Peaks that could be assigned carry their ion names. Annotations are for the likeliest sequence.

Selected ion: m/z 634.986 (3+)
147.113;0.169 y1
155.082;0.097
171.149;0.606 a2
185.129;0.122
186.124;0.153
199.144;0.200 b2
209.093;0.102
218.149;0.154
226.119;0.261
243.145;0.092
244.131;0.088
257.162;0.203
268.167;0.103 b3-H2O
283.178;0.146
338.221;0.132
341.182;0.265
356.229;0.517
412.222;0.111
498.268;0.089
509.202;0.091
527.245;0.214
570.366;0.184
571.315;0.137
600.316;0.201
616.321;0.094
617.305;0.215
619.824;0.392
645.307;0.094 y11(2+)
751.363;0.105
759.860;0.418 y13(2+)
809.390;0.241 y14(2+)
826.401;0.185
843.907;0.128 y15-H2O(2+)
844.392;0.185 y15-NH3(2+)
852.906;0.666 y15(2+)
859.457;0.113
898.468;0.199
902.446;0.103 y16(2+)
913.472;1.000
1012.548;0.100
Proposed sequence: VVSVTQNSGSENRNFHK
Confidence in the match: 90%
Modified residues: none | Molecular formula: C79H127N27O28 | Matched intensity: 34% | Protein: Serine protease FAM111A (Fam111a, Q9D2L9) | Organism: Mus musculus

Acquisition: This one is from Mus musculus. The study asks which proteins bind ARAF in NRAS-mutated mouse melanoma cells. Endogenous ARAF was immunoprecipitated from ARAF-only cells (BRAF and CRAF double knockout, 5 replicates) and from control cells with shRNA knockdown of ARAF (4 replicates). The immune complexes were compared by label-free quantitative LC-MS/MS. Cleaved with trypsin. Instrument and fragmentation method: Q Exactive HF-X, HCD.